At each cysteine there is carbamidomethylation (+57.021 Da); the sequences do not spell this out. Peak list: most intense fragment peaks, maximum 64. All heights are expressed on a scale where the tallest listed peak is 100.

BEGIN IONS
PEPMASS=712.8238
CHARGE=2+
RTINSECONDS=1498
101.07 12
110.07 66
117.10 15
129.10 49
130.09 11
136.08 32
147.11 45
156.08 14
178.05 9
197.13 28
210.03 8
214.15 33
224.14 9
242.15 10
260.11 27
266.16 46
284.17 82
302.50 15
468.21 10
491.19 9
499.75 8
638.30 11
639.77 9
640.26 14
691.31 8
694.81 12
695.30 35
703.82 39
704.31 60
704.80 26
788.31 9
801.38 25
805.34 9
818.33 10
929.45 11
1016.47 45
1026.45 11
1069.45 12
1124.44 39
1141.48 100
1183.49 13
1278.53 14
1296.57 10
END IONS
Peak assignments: 147.11 y1 | 284.17 y2 | 691.31 y5 | 805.34 y6 | 1069.45 y8 | 1183.49 y9 | 1296.57 y10 | 242.15 b2 | 1026.45 b8 | 1141.48 b9 | 1278.53 b10 | 639.77 b10(2+) | 129.10 y1-18 | 130.09 y1-17 | 266.16 y2-18 | 788.31 y6-17 | 224.14 b2-18 | 1124.44 b9-17 | 101.07 a1 | 214.15 a2 | 703.82 prec-18(2+) | 704.31 prec-17(2+) | 110.07 H immonium | 136.08 Y immonium
Candidates: {"QLNEINYEDHK + a sodium ion in place of a proton (+21.982 Da) (site open)": "highly likely"}
Protein match: Complement factor B (CFB, P00751); Position in protein: 338-348; Species: Homo sapiens

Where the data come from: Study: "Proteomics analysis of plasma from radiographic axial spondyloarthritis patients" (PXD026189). Sample source (organism): Homo sapiens. The sample: material: depleted plasma; time: baseline; treatment: none (pre-treatment); clinical group: axial spondyloarthritis, responder. Digested with trypsin. Spectra from Q Exactive HF.